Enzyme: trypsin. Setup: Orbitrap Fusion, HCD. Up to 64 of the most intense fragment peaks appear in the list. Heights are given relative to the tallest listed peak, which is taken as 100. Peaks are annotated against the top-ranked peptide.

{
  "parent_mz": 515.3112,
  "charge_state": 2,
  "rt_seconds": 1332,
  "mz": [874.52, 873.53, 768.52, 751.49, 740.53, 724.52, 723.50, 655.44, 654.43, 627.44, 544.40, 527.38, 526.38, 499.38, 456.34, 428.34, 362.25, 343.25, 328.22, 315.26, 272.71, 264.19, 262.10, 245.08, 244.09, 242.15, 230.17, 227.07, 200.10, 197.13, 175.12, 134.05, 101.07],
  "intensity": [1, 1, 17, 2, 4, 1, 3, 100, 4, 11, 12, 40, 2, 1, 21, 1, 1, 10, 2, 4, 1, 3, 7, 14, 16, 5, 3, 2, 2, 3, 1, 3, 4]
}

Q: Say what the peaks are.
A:
mz,ion
134.05,y1
262.10,y2
343.25,b1
456.34,b2
527.38,b3
655.44,b4
768.52,b5
244.09,y2-H2O
245.08,y2-NH3
751.49,b5-NH3
315.26,a1
428.34,a2
499.38,a3
627.44,a4
740.53,a5
200.10,int(AQ)
242.15,int(QI)
101.07,Q immonium
230.17,whole tag

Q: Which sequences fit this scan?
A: [TMT6plex]-IIAQIQD
Conf.: firm, 99%